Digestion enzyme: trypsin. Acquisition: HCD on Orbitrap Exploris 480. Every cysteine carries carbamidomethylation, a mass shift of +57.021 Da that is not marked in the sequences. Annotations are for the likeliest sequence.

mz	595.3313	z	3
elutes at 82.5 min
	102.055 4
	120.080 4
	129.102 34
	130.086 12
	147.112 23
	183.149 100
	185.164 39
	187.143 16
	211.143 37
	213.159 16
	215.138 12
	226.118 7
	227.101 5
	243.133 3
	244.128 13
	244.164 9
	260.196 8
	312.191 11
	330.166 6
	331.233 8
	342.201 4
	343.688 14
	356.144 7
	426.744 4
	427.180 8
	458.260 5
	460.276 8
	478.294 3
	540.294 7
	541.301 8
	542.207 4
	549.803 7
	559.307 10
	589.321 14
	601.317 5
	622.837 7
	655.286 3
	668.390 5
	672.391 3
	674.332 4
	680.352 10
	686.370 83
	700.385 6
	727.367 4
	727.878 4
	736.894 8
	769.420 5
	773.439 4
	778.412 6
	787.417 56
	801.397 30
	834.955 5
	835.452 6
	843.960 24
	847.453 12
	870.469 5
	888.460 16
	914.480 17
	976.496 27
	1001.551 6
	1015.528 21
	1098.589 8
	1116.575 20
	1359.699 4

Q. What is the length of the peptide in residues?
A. It has 16 residues.

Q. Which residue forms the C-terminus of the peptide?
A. That is lysine (K).

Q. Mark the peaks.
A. 147.112 is y1+ +K, 260.196 is y2+ +L, 331.233 is y3+ +A, 460.276 is y4+ +E, 589.321 is y5+ +E, 686.370 is y6+ +P, 343.688 is y6++, 801.397 is y7+ +D, 914.480 is y8+ +L, 1015.528 is y9+ +T, 1116.575 is y10+ +T, 622.837 is y11++ +K, 1359.699 is y12+ +D, 680.352 is y12++, 736.894 is y13++ +L, 787.417 is y14++ +T, 843.960 is y15++ +L, 211.143 is b2+ +PL, 312.191 is b3+ +T, 668.390 is b6+ +LDK, 549.803 is b10++, 727.367 is b13++ +PEE, 129.102 is y1-H2O+, 130.086 is y1-NH3+, 778.412 is y14-H2O++, 834.955 is y15-H2O++, 835.452 is y15-NH3++, 426.744 is b8-H2O++, 183.149 is a2+, 187.143 is LT-CO internal, 215.138 is LT internal, 227.101 is PE internal, 244.128 is DK internal, 330.166 is TLD internal, 356.144 is PEE internal, 427.180 is PEEA internal, 458.260 is TLDK internal, 102.055 is E immonium

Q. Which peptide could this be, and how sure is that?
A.
#1 PLTLDKTTLDPEEALK - 99%

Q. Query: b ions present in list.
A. b2, b3, b6, b10 and b13.